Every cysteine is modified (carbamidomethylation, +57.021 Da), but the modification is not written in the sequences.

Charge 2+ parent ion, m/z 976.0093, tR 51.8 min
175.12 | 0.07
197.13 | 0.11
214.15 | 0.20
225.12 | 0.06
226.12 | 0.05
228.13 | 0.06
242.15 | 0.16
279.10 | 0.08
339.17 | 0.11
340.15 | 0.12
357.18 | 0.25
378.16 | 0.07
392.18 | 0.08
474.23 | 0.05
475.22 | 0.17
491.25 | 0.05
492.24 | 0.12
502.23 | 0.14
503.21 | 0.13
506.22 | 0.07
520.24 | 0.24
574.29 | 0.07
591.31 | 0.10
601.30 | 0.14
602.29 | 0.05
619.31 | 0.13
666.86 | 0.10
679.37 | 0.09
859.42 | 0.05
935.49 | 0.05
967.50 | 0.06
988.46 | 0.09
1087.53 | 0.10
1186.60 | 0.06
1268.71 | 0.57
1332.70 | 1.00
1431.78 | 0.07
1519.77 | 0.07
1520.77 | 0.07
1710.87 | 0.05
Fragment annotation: 197.13 internal VP | 214.15 a2 | 225.12 b2-NH3 | 242.15 b2 | 279.10 internal DY | 339.17 b3-H2O | 340.15 b3-NH3 | 357.18 b3 | 378.16 internal DYV | 392.18 internal LDY | 475.22 internal DYVP | 491.25 internal LDYV | 492.24 a4 | 502.23 b4-H2O | 503.21 b4-NH3 | 520.24 b4 | 591.31 a5 | 601.30 b5-H2O | 619.31 b5 | 666.86 y12^2 | 967.50 precursor-NH3^2 | 1268.71 y12-CH4SO | 1332.70 y12 | 1431.78 y13
ID: QLDYVPSTIM(+15.99)ALEEVVK, 90%
Elemental formula: C87H143N19O29S
Calculated mass: 1950.0020 Da
Precursor mass error: +1.1 ppm
Matched intensity: 80%
Bond coverage: 4 of 16
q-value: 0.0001
Measured neutral mass: 1950.004 Da
Order not fixed by the main ion series: Q1-L2, P6-K17

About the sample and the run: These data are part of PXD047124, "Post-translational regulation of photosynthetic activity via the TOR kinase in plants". Origin (species): Nicotiana benthamiana. The sample: material: leaf; treatment: biotin labelling; time: 2 h; extract: streptavidin enrichment of biotinylated proteins. Proteolysis: trypsin. Data were collected with HCD fragmentation on Q Exactive.